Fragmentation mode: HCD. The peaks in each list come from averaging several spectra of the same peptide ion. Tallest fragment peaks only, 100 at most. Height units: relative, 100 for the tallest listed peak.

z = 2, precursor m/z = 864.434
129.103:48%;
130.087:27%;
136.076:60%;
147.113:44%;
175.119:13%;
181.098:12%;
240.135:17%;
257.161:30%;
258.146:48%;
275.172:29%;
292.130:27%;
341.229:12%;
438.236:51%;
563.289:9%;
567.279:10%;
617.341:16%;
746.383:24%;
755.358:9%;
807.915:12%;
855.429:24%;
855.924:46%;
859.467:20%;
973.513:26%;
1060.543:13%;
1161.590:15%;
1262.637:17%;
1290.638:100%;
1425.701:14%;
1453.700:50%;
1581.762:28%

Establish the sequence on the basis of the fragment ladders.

With a charge of 2+, the precursor at m/z 864.434 amounts to 1726.853 Da as a neutral molecule.

y series from the C-terminal end, starting value H2O + H+ (19.018):
y1 147.113: +128.095 = K
y2 275.172: +128.059 = Q
y3 438.236: +163.064 = Y
y4 567.279: +129.043 = E
y6 755.358: +188.079 = a gap that fits G + M, or S + T (order open)
From the end of the y ladder to the whole peptide (MH+): 972.50 = an unread stretch

b series, read from the N-terminus, starting from a proton (1.007):
b? 341.229: +340.222 = an unread stretch
b? 617.341: +276.112 = a gap that fits E + F (order open)
b? 746.383: +129.042 = E
b? 859.467: +113.084 = L/I
b? 973.513: +114.046 = N
b? 1060.543: +87.030 = S
b? 1161.590: +101.047 = T
b? 1290.638: +129.048 = E
b? 1453.700: +163.062 = Y
b? 1581.762: +128.062 = Q
Final b -> MH+ less water: 128.09 = K

Together the steps give {340.222}{276.112}ELNSTEYQK, with each open stretch written as its mass. Any L could be I.

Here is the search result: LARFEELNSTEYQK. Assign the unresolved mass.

340.222 = LAR (calculated 340.222)
276.112 = FE (calculated 276.111)
The peptide's calculated mass is 1726.853 Da.

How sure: firm, 99%
Ion assignments: 147.113 -> y1 | 275.172 -> y2 | 438.236 -> y3 | 567.279 -> y4 | 755.358 -> y6 | 341.229 -> b3 | 617.341 -> b5 | 746.383 -> b6 | 859.467 -> b7 | 973.513 -> b8 | 1060.543 -> b9 | 1161.590 -> b10 | 1290.638 -> b11 | 1453.700 -> b12 | 1581.762 -> b13 | 129.103 -> y1-H2O | 130.087 -> y1-NH3 | 257.161 -> y2-H2O | 258.146 -> y2-NH3 | 1262.637 -> a11 | 1425.701 -> a12 | 855.429 -> parent-H2O++ | 855.924 -> parent-NH3++ | 292.130 -> internal-YQ | 136.076 -> imm. Y